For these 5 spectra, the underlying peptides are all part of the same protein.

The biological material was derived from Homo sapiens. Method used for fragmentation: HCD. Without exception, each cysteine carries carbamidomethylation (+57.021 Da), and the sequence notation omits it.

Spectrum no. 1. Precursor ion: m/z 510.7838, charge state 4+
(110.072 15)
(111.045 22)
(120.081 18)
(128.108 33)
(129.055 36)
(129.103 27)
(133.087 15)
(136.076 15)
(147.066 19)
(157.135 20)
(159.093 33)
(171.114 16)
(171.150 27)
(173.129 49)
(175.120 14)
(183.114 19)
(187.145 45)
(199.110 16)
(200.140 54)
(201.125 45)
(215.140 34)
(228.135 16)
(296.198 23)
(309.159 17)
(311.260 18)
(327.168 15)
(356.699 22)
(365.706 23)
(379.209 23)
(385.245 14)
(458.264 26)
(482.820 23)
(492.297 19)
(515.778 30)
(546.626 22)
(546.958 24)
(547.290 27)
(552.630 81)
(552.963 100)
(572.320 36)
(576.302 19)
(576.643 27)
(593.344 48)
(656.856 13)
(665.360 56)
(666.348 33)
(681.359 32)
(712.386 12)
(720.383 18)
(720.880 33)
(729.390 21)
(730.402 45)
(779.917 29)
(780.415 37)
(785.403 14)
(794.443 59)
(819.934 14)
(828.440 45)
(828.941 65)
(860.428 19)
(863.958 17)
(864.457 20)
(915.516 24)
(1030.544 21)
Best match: VTLAPTQWLDGKHTIFGR
Probability: 99%
Lower-ranked matches: none found
Explained peaks:
(110.072 15) = immonium H
(111.045 22) = none
(120.081 18) = immonium F
(128.108 33) = none
(129.055 36) = none
(129.103 27) = none
(133.087 15) = none
(136.076 15) = none
(147.066 19) = none
(157.135 20) = none
(159.093 33) = immonium W
(171.114 16) = internal PT-CO
(171.150 27) = none
(173.129 49) = a2
(175.120 14) = y1
(183.114 19) = b2-H2O
(187.145 45) = internal TL-CO
(199.110 16) = internal PT
(200.140 54) = none
(201.125 45) = b2
(215.140 34) = internal TL
(228.135 16) = none
(296.198 23) = b3-H2O
(309.159 17) = internal PTQ-H2O
(311.260 18) = none
(327.168 15) = internal PTQ
(356.699 22) = y6-H2O++
(365.706 23) = y6++
(379.209 23) = y3
(385.245 14) = b4
(458.264 26) = y8++
(482.820 23) = none
(492.297 19) = y4
(515.778 30) = y9++
(546.626 22) = none
(546.958 24) = none
(547.290 27) = none
(552.630 81) = y14+++
(552.963 100) = y14+++ isotope
(572.320 36) = y10++
(576.302 19) = none
(576.643 27) = none
(593.344 48) = y5
(656.856 13) = none
(665.360 56) = y11++
(666.348 33) = none
(681.359 32) = none
(712.386 12) = y6-H2O
(720.383 18) = y12-H2O++
(720.880 33) = y12-NH3++
(729.390 21) = y12++
(730.402 45) = y6
(779.917 29) = y13++
(780.415 37) = y13++ isotope
(785.403 14) = none
(794.443 59) = none
(819.934 14) = y14-NH3++
(828.440 45) = y14++
(828.941 65) = y14++ isotope
(860.428 19) = none
(863.958 17) = y15++
(864.457 20) = y15++ isotope
(915.516 24) = y8
(1030.544 21) = y9

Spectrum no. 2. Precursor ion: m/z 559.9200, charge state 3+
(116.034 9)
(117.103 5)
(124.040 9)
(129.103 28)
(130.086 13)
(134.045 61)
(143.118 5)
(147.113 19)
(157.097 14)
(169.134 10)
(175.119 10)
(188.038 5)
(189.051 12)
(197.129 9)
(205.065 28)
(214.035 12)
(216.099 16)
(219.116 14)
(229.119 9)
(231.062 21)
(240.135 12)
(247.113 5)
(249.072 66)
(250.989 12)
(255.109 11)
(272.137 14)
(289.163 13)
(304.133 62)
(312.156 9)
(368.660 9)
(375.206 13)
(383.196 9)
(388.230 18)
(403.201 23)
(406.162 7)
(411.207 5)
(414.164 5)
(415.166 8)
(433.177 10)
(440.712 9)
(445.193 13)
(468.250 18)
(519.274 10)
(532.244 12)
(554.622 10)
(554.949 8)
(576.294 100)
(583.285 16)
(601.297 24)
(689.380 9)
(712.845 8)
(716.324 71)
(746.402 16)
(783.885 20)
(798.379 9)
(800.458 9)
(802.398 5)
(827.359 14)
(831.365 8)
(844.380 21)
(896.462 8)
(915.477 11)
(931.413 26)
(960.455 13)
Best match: VGM[Oxidation]VETNSQDRPVDD
Probability: 99%
Lower-ranked matches: none found
Explained peaks:
(116.034 9) = y1-H2O
(117.103 5) = none
(124.040 9) = none
(129.103 28) = a2
(130.086 13) = none
(134.045 61) = y1
(143.118 5) = none
(147.113 19) = none
(157.097 14) = b2
(169.134 10) = internal PV-CO
(175.119 10) = none
(188.038 5) = none
(189.051 12) = none
(197.129 9) = internal PV
(205.065 28) = internal GM[Oxidation]
(214.035 12) = none
(216.099 16) = internal TN
(219.116 14) = internal M[Oxidation]V-CO
(229.119 9) = internal VE
(231.062 21) = y2-H2O
(240.135 12) = b3-CH4SO
(247.113 5) = internal M[Oxidation]V
(249.072 66) = y2
(250.989 12) = none
(255.109 11) = none
(272.137 14) = internal DR
(289.163 13) = none
(304.133 62) = b3
(312.156 9) = internal PVD
(368.660 9) = none
(375.206 13) = a4
(383.196 9) = none
(388.230 18) = none
(403.201 23) = b4
(406.162 7) = none
(411.207 5) = none
(414.164 5) = none
(415.166 8) = none
(433.177 10) = internal GM[Oxidation]VE
(440.712 9) = none
(445.193 13) = y4
(468.250 18) = b5-CH4SO
(519.274 10) = none
(532.244 12) = b5
(554.622 10) = none
(554.949 8) = none
(576.294 100) = none
(583.285 16) = y5-H2O
(601.297 24) = y5
(689.380 9) = none
(712.845 8) = none
(716.324 71) = y6
(746.402 16) = none
(783.885 20) = none
(798.379 9) = none
(800.458 9) = none
(802.398 5) = none
(827.359 14) = y7-NH3
(831.365 8) = none
(844.380 21) = y7
(896.462 8) = none
(915.477 11) = none
(931.413 26) = y8
(960.455 13) = none

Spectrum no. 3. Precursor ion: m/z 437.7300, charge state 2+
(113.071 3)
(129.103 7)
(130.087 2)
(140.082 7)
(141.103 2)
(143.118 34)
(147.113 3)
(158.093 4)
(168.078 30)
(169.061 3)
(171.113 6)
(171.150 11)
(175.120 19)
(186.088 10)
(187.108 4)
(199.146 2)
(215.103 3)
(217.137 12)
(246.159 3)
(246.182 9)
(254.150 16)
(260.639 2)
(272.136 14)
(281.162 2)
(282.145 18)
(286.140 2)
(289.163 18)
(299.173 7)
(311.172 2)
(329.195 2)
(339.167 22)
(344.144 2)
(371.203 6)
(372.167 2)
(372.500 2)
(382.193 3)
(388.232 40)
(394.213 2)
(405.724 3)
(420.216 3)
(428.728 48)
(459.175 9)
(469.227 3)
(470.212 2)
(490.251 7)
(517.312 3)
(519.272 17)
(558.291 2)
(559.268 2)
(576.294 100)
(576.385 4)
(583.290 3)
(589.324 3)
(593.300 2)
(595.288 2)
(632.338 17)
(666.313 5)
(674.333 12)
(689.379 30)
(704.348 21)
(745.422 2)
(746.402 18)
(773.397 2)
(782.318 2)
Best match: QGIGMVNR
Probability: 90%
Lower-ranked matches: none found
Explained peaks:
(113.071 3) = none
(129.103 7) = none
(130.087 2) = none
(140.082 7) = none
(141.103 2) = none
(143.118 34) = internal GI-CO
(147.113 3) = none
(158.093 4) = a2
(168.078 30) = b2-H2O
(169.061 3) = b2-NH3
(171.113 6) = internal GI
(171.150 11) = none
(175.120 19) = y1
(186.088 10) = b2
(187.108 4) = none
(199.146 2) = none
(215.103 3) = none
(217.137 12) = none
(246.159 3) = none
(246.182 9) = none
(254.150 16) = none
(260.639 2) = none
(272.136 14) = y2-NH3
(281.162 2) = b3-H2O
(282.145 18) = b3-NH3
(286.140 2) = none
(289.163 18) = y2
(299.173 7) = b3
(311.172 2) = none
(329.195 2) = none
(339.167 22) = b4-NH3
(344.144 2) = none
(371.203 6) = y3-NH3
(372.167 2) = none
(372.500 2) = none
(382.193 3) = none
(388.232 40) = y3
(394.213 2) = none
(405.724 3) = none
(420.216 3) = none
(428.728 48) = prec-H2O++
(459.175 9) = none
(469.227 3) = b5-H2O
(470.212 2) = b5-NH3
(490.251 7) = none
(517.312 3) = none
(519.272 17) = y4
(558.291 2) = none
(559.268 2) = y5-NH3
(576.294 100) = y5
(576.385 4) = none
(583.290 3) = none
(589.324 3) = none
(593.300 2) = none
(595.288 2) = none
(632.338 17) = none
(666.313 5) = none
(674.333 12) = none
(689.379 30) = y6
(704.348 21) = none
(745.422 2) = none
(746.402 18) = y7
(773.397 2) = none
(782.318 2) = none

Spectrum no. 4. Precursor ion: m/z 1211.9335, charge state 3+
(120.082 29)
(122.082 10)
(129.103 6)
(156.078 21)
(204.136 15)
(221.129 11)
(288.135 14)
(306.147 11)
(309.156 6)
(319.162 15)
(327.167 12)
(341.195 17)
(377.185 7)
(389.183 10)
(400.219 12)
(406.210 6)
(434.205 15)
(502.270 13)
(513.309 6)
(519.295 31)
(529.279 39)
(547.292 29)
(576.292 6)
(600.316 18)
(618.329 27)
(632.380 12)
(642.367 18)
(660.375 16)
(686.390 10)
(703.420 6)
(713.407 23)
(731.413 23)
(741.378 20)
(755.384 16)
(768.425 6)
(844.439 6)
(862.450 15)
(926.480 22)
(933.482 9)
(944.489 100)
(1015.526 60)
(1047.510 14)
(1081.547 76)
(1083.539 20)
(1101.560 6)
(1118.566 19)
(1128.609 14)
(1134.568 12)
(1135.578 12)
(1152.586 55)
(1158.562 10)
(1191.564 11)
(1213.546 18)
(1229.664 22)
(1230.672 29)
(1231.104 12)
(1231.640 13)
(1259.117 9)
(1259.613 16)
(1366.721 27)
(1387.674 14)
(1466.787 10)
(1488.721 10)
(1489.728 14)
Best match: FTGAGILAMANAGPDTNGSQFFVTLAPTQWLDGKH
Probability: 99%
Lower-ranked matches: none found
Explained peaks:
(120.082 29) = immonium F
(122.082 10) = none
(129.103 6) = none
(156.078 21) = y1
(204.136 15) = none
(221.129 11) = a2
(288.135 14) = b3-H2O
(306.147 11) = b3
(309.156 6) = internal PTQ-H2O
(319.162 15) = none
(327.167 12) = internal PTQ
(341.195 17) = y3
(377.185 7) = b4
(389.183 10) = none
(400.219 12) = none
(406.210 6) = a5
(434.205 15) = b5
(502.270 13) = none
(513.309 6) = none
(519.295 31) = a6
(529.279 39) = b6-H2O
(547.292 29) = b6
(576.292 6) = none
(600.316 18) = none
(618.329 27) = none
(632.380 12) = a7
(642.367 18) = b7-H2O
(660.375 16) = b7
(686.390 10) = none
(703.420 6) = a8
(713.407 23) = b8-H2O
(731.413 23) = b8
(741.378 20) = none
(755.384 16) = y6
(768.425 6) = none
(844.439 6) = b9-H2O
(862.450 15) = b9
(926.480 22) = none
(933.482 9) = b10
(944.489 100) = y16++
(1015.526 60) = none
(1047.510 14) = none
(1081.547 76) = y9
(1083.539 20) = none
(1101.560 6) = b12-NH3
(1118.566 19) = b12
(1128.609 14) = none
(1134.568 12) = y10-H2O
(1135.578 12) = y10-H2O isotope
(1152.586 55) = y10
(1158.562 10) = b13-NH3
(1191.564 11) = none
(1213.546 18) = none
(1229.664 22) = none
(1230.672 29) = none
(1231.104 12) = none
(1231.640 13) = none
(1259.117 9) = none
(1259.613 16) = none
(1366.721 27) = y12
(1387.674 14) = b15
(1466.787 10) = none
(1488.721 10) = b16
(1489.728 14) = b16 isotope

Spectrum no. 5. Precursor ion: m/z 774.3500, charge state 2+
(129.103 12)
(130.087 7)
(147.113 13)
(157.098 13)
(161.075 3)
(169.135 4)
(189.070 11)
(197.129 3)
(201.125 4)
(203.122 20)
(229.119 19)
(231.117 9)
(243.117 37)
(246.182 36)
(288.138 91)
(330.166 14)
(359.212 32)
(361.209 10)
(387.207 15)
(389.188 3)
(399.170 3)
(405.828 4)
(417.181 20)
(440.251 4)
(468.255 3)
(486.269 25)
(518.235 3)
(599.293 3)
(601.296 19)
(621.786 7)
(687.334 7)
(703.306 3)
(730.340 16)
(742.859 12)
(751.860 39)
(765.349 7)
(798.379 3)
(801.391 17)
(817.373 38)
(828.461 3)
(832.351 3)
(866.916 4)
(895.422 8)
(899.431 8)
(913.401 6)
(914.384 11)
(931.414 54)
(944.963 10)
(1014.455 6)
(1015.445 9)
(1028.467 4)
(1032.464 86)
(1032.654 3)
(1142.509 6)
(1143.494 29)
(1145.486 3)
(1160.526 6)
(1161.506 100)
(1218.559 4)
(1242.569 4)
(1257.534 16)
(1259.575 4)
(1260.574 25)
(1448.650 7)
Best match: VGMVETNSQ[Deamidated]DRPVD
Probability: 90%
Lower-ranked matches: none found
Explained peaks:
(129.103 12) = a2
(130.087 7) = none
(147.113 13) = none
(157.098 13) = b2
(161.075 3) = internal GM-CO
(169.135 4) = internal PV-CO
(189.070 11) = internal GM
(197.129 3) = internal PV
(201.125 4) = internal VE-CO
(203.122 20) = internal MV-CO
(229.119 19) = internal VE
(231.117 9) = internal MV
(243.117 37) = none
(246.182 36) = none
(288.138 91) = b3
(330.166 14) = y3
(359.212 32) = a4
(361.209 10) = none
(387.207 15) = b4
(389.188 3) = none
(399.170 3) = none
(405.828 4) = none
(417.181 20) = internal GMVE
(440.251 4) = none
(468.255 3) = y4-H2O
(486.269 25) = y4
(518.235 3) = none
(599.293 3) = b6-H2O
(601.296 19) = y5
(621.786 7) = y11-H2O++
(687.334 7) = none
(703.306 3) = none
(730.340 16) = y6
(742.859 12) = none
(751.860 39) = none
(765.349 7) = prec-H2O++
(798.379 3) = none
(801.391 17) = none
(817.373 38) = y7
(828.461 3) = none
(832.351 3) = none
(866.916 4) = none
(895.422 8) = none
(899.431 8) = none
(913.401 6) = y8-H2O
(914.384 11) = y8-NH3
(931.414 54) = y8
(944.963 10) = none
(1014.455 6) = y9-H2O
(1015.445 9) = y9-NH3
(1028.467 4) = none
(1032.464 86) = y9
(1032.654 3) = none
(1142.509 6) = none
(1143.494 29) = y10-H2O
(1145.486 3) = none
(1160.526 6) = none
(1161.506 100) = y10
(1218.559 4) = none
(1242.569 4) = y11-H2O
(1257.534 16) = none
(1259.575 4) = none
(1260.574 25) = y11
(1448.650 7) = y13

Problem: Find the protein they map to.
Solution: Peptidyl-prolyl cis-trans isomerase-like 1 (PPIL1, Q9Y3C6).

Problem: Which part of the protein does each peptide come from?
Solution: FTGAGILAMANAGPDTNGSQFFVTLAPTQWLDGKH (92-126), VTLAPTQWLDGKHTIFGR (114-131), QGIGMVNR (134-141), VGMVETNSQDRPVD (142-155), VGMVETNSQDRPVDD (142-156).

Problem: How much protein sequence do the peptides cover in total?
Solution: Coverage: 63 of 166 residues, 38%.